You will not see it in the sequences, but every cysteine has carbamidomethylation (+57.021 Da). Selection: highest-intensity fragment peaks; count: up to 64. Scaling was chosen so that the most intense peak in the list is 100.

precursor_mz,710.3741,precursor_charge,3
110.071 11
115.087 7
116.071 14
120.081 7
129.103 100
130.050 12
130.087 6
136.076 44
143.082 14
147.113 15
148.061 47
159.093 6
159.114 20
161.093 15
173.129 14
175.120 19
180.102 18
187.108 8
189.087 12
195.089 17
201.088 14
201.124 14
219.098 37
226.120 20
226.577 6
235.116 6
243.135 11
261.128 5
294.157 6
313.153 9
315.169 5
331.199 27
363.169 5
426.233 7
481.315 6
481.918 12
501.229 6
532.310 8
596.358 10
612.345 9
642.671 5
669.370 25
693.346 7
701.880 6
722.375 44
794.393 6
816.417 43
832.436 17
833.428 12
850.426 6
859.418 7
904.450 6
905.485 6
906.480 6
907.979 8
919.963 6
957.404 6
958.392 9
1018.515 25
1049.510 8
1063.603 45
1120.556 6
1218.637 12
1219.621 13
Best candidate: SVQPHELSTLGHEGNIVPSK
Reliability: 50%
Annotation:
  110.07 imm. H
  129.10 y1-H2O+
  130.09 y1-NH3+
  147.11 y1+
  159.11 a2+
  187.11 b2+
  315.17 b3+
  331.20 y3+
  850.43 b16++
  907.98 y17++

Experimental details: The sample originates from Arabidopsis thaliana. The peptides come from proteins digested with trypsin. MS/MS on Orbitrap Exploris 240, fragmentation by HCD.